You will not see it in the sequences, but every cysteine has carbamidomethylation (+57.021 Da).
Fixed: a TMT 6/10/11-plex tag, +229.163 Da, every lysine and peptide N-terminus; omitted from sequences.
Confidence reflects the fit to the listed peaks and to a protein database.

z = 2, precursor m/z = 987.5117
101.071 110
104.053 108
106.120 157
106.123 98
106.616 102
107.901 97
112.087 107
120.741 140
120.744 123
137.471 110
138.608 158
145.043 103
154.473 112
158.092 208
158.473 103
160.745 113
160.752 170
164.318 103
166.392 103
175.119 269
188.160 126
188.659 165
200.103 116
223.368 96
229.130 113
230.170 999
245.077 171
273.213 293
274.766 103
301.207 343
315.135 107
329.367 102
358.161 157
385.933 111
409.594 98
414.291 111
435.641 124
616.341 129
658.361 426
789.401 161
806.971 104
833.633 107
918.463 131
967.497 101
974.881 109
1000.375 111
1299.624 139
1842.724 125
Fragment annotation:
  175.119 y1
  616.341 y5
  301.207 b1
  414.291 b2
  658.361 b4
  789.401 b5
  158.092 y1-NH3
  229.130 y2-NH3
  273.213 a1
  358.161 internal LED
  101.071 Q immonium
  104.053 M immonium
  112.087 R-NH3 immonium
  230.170 whole tag
What it could be:
1) ALEDMQIQAEELQAR (confidence 0.90)
Modifications: only the fixed ones
Formula: C80[13C]4H141N22[15N]O29S
Monoisotopic mass: 1973.0091 Da
Error: -0.1 ppm
Explained intensity: 47%
From protein: Structural maintenance of chromosomes protein (glu, Q9U6I2)
Residues: 789-803
Species: Drosophila melanogaster

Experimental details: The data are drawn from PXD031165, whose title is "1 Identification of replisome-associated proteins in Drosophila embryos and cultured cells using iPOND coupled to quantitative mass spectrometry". Organism of origin: Drosophila melanogaster. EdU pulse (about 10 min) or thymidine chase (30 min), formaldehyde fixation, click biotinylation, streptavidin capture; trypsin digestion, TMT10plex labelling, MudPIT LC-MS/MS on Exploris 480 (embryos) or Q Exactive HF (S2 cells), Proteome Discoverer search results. Sample conditions: material: whole embryos; time: 3-5 h after egg laying (post-MZT); extract: iPOND streptavidin pull-down of EdU-labelled nascent chromatin; multiplexed conditions: EdU pulse and thymidine chase replicates. The proteins underwent trypsin digestion. The fragments were produced by HCD.